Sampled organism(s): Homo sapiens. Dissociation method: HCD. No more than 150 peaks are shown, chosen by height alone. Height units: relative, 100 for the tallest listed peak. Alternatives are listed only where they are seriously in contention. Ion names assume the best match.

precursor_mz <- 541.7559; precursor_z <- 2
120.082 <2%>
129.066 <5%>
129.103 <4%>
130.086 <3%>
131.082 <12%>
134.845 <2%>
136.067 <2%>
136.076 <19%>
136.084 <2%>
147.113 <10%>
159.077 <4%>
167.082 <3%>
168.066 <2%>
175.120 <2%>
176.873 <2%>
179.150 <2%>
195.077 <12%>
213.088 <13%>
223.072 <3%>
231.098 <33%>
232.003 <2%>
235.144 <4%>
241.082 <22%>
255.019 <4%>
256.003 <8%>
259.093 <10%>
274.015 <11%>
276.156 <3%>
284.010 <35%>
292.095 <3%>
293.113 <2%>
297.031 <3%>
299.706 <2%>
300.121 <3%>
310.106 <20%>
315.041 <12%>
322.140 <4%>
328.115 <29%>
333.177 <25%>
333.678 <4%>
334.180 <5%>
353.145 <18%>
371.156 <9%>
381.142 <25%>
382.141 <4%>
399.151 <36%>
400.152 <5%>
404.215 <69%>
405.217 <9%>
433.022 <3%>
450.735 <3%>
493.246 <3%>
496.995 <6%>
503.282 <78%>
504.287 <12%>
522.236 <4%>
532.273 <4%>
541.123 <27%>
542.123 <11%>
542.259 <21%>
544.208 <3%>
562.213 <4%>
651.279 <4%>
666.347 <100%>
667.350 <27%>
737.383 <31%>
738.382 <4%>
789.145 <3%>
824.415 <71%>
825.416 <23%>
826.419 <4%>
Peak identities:
129.07,AG internal
129.10,y1-H2O+
130.09,y1-NH3+
131.08,SA-CO internal
136.08,Y immonium
147.11,y1+
159.08,SA internal
231.10,a2+
241.08,b2-H2O+
259.09,b2+
276.16,y2+
322.14,SAY internal
328.12,b3-H2O+
333.18,y3+
334.18,y3+ iso1
399.15,b4-H2O+
400.15,b4-H2O+ iso1
404.22,y4+
405.22,AYVA internal
503.28,y5+
504.29,y5+ iso1
562.21,b5-H2O+
666.35,y6+
667.35,y6+ iso1
737.38,y7+
738.38,y7+ iso1
824.42,y8+
825.42,y8+ iso1
826.42,y8+ iso2
Assignment: EESAYVAGEK - 0.99
Theoretical neutral mass: 1081.4928 Da; Intensity explained: 68%; Bonds covered: 8 of 9; Protein's organism: Homo sapiens; Neutral mass: 1081.497 Da; Order not fixed by the main ion series: none